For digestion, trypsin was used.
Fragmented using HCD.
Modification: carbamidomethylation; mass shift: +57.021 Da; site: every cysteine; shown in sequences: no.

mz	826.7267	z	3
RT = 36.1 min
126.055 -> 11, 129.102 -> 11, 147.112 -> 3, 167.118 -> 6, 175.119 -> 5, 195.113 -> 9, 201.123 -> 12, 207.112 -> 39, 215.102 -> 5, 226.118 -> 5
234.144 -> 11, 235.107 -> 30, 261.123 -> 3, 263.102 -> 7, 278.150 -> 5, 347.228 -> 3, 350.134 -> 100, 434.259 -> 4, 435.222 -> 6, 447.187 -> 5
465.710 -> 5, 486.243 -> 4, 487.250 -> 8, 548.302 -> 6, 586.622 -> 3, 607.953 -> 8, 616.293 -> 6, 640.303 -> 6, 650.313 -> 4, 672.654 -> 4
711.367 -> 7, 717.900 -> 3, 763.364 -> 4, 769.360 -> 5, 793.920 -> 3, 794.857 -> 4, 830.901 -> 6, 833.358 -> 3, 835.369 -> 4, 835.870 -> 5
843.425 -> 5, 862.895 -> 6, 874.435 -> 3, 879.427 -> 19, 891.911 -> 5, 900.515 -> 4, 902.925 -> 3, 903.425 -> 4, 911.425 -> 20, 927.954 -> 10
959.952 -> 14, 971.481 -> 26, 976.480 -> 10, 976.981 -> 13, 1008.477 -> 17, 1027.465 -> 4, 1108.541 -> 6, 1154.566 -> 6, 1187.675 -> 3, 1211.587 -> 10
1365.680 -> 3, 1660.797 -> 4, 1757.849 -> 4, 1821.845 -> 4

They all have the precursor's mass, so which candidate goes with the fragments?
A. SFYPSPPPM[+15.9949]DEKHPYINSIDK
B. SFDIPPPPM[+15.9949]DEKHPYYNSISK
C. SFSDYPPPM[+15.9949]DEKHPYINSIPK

Candidate B. Ion types: b and y; matched: 2 for A, 18 for B and 2 for C.

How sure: high
Assigned peaks: 147.112 y1, 234.144 y2, 347.228 y3, 434.259 y4, 548.302 y5, 711.367 y6, 874.435 y7, 971.481 y8, 486.243 y8++, 1108.541 y9, 1365.680 y11, 862.895 y14++, 1821.845 y15, 911.425 y15++, 959.952 y16++, 1008.477 y17++, 235.107 b2, 350.134 b3, 129.102 y1-H2O, 1660.797 y14-CH4SO, 830.901 y14-CH4SO++, 1757.849 y15-CH4SO, 879.427 y15-CH4SO++, 927.954 y16-CH4SO++, 976.480 y17-CH4SO++, 207.112 a2, 167.118 int(PP-CO), 195.113 int(PP), 201.123 int(SI), 261.123 int(PY), 263.102 int(FD), 976.981 y17-CH4SO++ isotope